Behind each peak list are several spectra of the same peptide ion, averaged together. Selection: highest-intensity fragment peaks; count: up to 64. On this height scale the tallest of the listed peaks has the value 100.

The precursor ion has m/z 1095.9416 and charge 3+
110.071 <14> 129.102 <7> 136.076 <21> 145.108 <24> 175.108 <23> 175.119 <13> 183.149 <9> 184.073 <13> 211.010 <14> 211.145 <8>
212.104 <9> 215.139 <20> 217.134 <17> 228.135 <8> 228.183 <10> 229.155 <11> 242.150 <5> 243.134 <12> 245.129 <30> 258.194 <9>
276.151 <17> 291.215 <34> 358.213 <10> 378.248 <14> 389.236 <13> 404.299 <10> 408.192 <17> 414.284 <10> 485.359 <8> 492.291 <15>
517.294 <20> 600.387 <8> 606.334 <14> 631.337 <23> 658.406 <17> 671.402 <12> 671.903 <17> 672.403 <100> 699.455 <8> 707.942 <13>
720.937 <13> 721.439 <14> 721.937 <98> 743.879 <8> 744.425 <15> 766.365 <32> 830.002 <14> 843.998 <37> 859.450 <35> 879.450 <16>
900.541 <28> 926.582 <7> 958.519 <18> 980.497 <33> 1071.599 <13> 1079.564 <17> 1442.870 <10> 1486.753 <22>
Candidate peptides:
* [+144.1021]-MLQNLDVIK[+144.1021]VPFLPFYVTLC[+57.0215]NNSK[+144.1021] | almost certain
Monoisotopic mass: 3284.8031 Da
Share of listed intensity explained: 75%
Bond coverage: 20 of 23
Organism: Plasmodium falciparum
Peak annotations:
  136.076 immonium Y
  145.108 tag ion
  183.149 internal LP-CO
  211.145 internal LP
  215.139 internal TL
  217.134 internal PF-CO
  228.135 internal NL
  242.150 internal LQ
  245.129 internal PF
  276.151 b1
  291.215 y1
  358.213 internal PFL
  378.248 y2
  389.236 b2
  408.192 internal PFY
  485.359 internal VIK[+144.1021]
  492.291 y3
  517.294 b3
  600.387 internal DVIK[+144.1021]
  606.334 y4
  631.337 b4
  672.403 b9++
  721.937 b10++
  743.879 y11++
  744.425 b5
  766.365 y5
  843.998 b12++
  859.450 b6
  879.450 y6
  900.541 b13++
  958.519 b7
  980.497 y7
  1071.599 b8
  1079.564 y8
  1442.870 b10
  1486.753 y11

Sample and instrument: The sample is from Plasmodium falciparum. Precursor fragmentation: HCD.